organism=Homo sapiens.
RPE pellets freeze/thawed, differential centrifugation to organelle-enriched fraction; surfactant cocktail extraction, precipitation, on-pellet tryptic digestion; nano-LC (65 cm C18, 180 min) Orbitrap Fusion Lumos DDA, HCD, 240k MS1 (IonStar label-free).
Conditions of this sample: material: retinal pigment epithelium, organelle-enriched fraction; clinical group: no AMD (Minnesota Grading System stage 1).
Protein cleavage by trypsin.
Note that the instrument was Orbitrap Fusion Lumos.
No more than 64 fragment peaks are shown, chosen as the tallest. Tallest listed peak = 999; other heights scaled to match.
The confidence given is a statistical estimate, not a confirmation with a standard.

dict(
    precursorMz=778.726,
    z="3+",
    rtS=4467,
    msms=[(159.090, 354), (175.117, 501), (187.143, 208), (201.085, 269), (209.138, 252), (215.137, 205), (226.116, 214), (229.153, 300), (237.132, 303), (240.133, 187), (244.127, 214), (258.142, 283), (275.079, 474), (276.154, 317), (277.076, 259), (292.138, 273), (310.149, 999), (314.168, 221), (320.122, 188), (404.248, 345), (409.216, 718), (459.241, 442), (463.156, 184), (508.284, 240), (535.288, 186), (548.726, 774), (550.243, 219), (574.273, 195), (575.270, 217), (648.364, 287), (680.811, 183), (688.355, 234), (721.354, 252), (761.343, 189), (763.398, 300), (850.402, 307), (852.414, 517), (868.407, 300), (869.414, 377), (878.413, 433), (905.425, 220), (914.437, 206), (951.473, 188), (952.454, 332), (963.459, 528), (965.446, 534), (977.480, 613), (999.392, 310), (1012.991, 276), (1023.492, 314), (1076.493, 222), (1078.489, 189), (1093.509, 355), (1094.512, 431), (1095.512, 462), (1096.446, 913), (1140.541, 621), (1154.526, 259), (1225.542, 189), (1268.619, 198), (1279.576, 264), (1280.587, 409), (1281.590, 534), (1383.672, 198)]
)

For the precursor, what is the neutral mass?
Multiplying (m/z − 1.00728) by 3 gives a neutral mass of 2333.156 Da.

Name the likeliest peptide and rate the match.
ATHVVQSEVDKYVDDIMKEK, probability 99%

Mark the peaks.
310.149 b3 | 409.216 b4 | 1140.541 y9 | 977.480 y8 | 963.459 y16²⁺ | 852.414 b8 | 878.413 y7 | 1094.512 b19²⁺ | 404.248 y3 | 276.154 y2 | 763.398 y6 | 648.364 y5 | 258.142 y2-H2O | 1012.991 y17²⁺ | 292.138 b3-H2O | 721.354 y18³⁺ | 508.284 b5 | 905.425 y15-NH3²⁺ | 1383.672 y11 | 951.473 b9 | 535.288 y4